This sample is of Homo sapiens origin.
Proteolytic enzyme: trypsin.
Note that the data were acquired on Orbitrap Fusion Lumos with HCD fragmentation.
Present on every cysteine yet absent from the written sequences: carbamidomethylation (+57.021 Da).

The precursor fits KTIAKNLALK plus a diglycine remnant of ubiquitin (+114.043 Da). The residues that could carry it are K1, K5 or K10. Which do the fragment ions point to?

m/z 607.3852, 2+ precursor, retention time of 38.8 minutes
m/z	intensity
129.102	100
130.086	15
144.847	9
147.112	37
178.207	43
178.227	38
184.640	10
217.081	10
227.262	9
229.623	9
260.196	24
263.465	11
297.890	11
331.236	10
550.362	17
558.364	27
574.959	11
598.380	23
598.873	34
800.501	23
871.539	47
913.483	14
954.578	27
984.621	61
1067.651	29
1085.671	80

Site = K5; peptide = KTIAK(gg)NLALK. It is K5, and not K1, that fits y7 at 871.539, y8 at 984.621 and y9 at 1085.671. Looking at y1 at 147.112, y2 at 260.196 and b8 at 954.578, the match is with K5, not with K10.

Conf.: near certain
What each peak is: y1 147.112; y2 260.196; y3 331.236; y5 558.364; y6 800.501; y7 871.539; y8 984.621; y9 1085.671; b8 954.578; b9 1067.651; y1-H2O 129.102; y1-NH3 130.086; prec-H2O^2 598.380; prec-NH3^2 598.873